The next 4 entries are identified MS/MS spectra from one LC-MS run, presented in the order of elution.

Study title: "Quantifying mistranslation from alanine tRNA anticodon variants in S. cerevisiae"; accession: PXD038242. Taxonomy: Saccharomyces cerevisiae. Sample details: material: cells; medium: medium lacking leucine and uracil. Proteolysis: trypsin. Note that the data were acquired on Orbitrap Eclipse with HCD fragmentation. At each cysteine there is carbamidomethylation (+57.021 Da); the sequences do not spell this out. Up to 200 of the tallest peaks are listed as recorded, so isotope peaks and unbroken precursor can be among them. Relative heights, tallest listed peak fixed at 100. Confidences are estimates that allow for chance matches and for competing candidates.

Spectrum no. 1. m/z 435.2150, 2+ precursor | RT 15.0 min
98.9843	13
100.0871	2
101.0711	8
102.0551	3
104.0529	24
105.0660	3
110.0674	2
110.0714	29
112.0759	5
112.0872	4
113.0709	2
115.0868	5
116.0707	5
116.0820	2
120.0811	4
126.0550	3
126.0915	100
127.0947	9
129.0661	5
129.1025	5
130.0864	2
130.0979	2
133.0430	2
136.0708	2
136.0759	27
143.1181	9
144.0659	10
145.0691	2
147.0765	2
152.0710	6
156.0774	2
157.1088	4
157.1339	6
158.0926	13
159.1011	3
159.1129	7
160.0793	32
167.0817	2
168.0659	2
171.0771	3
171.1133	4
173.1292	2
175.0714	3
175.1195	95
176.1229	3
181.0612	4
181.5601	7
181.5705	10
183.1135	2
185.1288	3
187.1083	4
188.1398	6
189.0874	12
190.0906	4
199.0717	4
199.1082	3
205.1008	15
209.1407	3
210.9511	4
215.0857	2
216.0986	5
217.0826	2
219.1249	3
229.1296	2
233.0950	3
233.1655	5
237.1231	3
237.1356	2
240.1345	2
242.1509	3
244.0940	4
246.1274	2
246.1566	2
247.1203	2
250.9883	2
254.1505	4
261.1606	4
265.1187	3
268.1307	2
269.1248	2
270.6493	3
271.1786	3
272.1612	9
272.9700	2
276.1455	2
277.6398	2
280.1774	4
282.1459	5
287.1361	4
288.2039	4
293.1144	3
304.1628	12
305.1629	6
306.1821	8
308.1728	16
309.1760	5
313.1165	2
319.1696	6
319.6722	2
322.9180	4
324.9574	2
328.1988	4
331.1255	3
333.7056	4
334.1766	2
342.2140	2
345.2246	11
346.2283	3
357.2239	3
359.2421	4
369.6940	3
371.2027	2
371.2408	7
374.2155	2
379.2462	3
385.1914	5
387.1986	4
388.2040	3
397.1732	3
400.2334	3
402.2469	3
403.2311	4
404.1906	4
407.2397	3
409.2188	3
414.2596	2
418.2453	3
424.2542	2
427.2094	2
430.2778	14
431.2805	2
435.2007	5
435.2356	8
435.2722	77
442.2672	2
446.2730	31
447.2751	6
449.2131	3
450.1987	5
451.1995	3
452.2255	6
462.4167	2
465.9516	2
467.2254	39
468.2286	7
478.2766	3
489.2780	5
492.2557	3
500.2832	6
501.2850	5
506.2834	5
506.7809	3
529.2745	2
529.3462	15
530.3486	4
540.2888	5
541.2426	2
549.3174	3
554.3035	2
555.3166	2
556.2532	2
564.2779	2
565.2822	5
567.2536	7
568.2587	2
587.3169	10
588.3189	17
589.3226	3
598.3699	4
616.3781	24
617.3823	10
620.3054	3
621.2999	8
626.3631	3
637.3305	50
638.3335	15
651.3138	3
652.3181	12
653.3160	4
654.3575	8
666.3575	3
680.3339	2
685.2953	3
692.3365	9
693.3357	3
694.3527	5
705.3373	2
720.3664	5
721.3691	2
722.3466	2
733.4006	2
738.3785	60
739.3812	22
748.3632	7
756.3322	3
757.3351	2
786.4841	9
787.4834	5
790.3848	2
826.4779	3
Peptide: LAEM[Oxidation]YAR
Probability correct: 0.90
Could also be: n/a
PTMs: oxidation on M4; Formula: C37H60N10O12S; Observed mass: 868.415 Da; Order taken from the database: none
Labelled peaks:
102.0551	imm(E)
104.0529	imm(M)
112.0872	imm(R-NH3)
136.0759	imm(Y)
157.1088	y1-H2O
157.1339	a2
158.0926	y1-NH3
175.1195	y1
176.1229	y1 M+1
185.1288	b2
229.1296	y2-NH3
246.1566	y2
409.2188	y3
492.2557	y4-CH4SO
556.2532	y4
621.2999	y5-CH4SO
685.2953	y5
692.3365	y6-CH4SO
693.3357	y6-CH4SO M+1
756.3322	y6
757.3351	y6 M+1

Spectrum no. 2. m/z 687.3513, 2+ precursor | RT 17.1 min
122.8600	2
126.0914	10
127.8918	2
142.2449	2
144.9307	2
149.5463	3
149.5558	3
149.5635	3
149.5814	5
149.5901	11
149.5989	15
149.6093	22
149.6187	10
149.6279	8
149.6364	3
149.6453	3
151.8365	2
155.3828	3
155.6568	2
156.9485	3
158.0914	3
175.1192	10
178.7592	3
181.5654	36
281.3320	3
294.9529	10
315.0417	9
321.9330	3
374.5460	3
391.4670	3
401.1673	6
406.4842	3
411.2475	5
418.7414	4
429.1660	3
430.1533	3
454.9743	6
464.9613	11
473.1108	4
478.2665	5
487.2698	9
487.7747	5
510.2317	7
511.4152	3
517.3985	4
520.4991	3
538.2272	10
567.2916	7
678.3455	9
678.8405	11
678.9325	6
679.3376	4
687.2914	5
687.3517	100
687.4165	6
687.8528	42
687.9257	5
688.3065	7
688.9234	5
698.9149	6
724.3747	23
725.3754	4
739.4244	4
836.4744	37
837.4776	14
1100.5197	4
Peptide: DK[Acetyl]DHPNTLHVR
Probability correct: 0.95
Could also be: n/a
PTMs: acetylation on K2; Formula: C58H92N20O19; Observed mass: 1372.688 Da; Order taken from the database: D1-D3, N6-L8
Labelled peaks:
126.0914	imm(K(ac)-NH3)
158.0914	y1-NH3
175.1192	y1
401.1673	b3
411.2475	y3
418.7414	y7(2+)
478.2665	y8-H2O(2+)
487.2698	y8(2+)
487.7747	y8(2+) M+1
510.2317	a4
538.2272	b4
678.3455	precursor-H2O(2+)
678.8405	precursor-NH3(2+)
679.3376	precursor-NH3(2+) M+1
687.3517	precursor(2+)
687.8528	precursor(2+) M+1
739.4244	y6
836.4744	y7
837.4776	y7 M+1
1100.5197	b9

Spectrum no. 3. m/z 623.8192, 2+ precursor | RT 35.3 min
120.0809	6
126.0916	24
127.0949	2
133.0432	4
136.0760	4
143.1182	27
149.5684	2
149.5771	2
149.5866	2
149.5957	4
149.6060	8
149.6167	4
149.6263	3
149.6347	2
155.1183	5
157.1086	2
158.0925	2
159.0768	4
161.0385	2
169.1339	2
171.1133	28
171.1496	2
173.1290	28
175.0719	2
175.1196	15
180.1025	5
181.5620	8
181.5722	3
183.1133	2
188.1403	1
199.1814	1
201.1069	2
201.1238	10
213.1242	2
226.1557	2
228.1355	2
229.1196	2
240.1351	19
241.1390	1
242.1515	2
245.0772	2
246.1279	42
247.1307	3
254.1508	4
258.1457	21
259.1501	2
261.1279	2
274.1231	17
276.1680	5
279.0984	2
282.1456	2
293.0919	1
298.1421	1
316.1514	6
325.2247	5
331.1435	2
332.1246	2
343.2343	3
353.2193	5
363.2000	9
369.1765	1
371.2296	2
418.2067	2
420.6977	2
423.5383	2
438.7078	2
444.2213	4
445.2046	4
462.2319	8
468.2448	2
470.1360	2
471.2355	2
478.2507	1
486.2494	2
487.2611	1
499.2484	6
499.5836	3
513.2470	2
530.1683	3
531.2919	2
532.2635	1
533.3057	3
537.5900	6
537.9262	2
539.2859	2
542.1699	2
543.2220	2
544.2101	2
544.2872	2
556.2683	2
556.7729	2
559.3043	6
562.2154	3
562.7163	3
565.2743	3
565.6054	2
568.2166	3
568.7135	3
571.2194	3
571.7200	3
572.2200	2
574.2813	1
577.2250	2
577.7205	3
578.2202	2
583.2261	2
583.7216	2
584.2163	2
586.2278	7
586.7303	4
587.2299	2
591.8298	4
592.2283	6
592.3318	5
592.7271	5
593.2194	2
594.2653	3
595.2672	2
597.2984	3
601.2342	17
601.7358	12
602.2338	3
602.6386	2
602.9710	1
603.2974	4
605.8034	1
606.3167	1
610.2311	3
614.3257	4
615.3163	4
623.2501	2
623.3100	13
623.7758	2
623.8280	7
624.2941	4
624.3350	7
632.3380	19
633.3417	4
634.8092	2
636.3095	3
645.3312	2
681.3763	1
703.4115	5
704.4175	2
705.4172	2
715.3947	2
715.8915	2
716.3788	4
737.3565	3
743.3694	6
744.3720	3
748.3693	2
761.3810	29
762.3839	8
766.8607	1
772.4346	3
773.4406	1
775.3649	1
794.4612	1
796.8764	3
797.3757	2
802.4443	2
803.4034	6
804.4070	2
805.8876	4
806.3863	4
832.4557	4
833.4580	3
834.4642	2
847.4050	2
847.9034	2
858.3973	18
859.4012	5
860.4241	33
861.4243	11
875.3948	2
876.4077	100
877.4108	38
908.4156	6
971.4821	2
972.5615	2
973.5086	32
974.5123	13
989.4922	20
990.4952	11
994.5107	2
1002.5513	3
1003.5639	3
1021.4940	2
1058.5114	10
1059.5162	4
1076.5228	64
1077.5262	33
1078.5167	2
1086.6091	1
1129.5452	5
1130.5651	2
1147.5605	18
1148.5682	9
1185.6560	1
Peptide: CIIGSANINER
Probability correct: 0.99
Could also be: n/a
PTMs: only the fixed ones; Formula: C50H87N17O18S; Observed mass: 1245.624 Da; Order taken from the database: C1-I2, S5-A6, N9-E10
Labelled peaks:
133.0432	a1
157.1086	y1-H2O
158.0925	y1-NH3
175.1196	y1
246.1279	a2
247.1307	a2 M+1
274.1231	b2
418.2067	y3
478.2507	y9-H2O(2+)
487.2611	y9(2+)
513.2470	b5-H2O
531.2919	y4
645.3312	y5
803.4034	y7
804.4070	y7 M+1
860.4241	y8
861.4243	y8 M+1
973.5086	y9
974.5123	y9 M+1

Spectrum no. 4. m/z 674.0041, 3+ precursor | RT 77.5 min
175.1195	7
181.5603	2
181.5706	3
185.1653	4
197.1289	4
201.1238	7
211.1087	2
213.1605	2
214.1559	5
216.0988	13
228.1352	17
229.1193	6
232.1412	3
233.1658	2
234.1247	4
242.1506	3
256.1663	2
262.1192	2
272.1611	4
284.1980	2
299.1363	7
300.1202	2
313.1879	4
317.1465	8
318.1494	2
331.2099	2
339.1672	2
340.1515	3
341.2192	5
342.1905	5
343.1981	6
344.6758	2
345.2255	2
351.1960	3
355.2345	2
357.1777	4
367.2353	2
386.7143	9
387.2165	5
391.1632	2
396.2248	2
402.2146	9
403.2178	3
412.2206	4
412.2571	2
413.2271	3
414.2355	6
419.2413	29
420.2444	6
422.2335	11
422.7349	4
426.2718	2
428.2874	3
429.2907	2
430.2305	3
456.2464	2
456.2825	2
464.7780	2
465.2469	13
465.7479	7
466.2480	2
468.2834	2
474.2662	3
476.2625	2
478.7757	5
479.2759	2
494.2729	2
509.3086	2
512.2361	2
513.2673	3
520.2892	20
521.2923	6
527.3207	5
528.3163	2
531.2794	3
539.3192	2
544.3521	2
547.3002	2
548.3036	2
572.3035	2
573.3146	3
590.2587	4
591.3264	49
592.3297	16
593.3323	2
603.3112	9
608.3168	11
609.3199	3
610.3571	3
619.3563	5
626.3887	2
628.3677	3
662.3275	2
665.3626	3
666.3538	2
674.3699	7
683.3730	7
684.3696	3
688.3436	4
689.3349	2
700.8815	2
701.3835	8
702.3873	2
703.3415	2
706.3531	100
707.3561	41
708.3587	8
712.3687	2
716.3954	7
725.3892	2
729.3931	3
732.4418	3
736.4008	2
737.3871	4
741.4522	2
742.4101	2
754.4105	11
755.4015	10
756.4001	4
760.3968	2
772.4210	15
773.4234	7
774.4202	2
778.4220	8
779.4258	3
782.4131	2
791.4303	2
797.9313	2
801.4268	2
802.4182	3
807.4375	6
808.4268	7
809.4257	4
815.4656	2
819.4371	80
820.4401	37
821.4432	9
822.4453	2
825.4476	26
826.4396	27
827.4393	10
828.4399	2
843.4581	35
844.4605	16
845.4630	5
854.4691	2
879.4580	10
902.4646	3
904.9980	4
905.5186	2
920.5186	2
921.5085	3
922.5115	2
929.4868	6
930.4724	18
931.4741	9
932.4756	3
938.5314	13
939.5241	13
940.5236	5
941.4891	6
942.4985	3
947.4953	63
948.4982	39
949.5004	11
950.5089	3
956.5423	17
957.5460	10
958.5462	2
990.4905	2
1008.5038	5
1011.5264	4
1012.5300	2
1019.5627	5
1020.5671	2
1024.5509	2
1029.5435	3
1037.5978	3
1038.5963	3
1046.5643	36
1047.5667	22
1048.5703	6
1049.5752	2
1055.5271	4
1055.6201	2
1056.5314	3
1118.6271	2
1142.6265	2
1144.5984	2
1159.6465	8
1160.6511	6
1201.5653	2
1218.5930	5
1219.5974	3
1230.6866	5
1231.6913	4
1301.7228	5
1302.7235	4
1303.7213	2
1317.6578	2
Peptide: NFEQALVYNYK[Acetyl]NYVGR
Probability correct: 0.90
Could also be: n/a
PTMs: acetylation on K11; Formula: C93H134N24O27; Observed mass: 2018.990 Da; Order taken from the database: N1-F2, Q4-A5
Labelled peaks:
175.1195	y1
232.1412	y2
234.1247	a2
262.1192	b2
331.2099	y3
391.1632	b3
476.2625	y4-H2O
494.2729	y4
590.2587	b5
608.3168	y5
609.3199	y5 M+1
703.3415	b6
774.4202	a7
778.4220	y6
779.4258	y6 M+1
802.4182	b7
941.4891	y7
942.4985	y7 M+1
1055.5271	y8
1056.5314	y8 M+1
1201.5653	y9-NH3
1218.5930	y9
1219.5974	y9 M+1
1317.6578	y10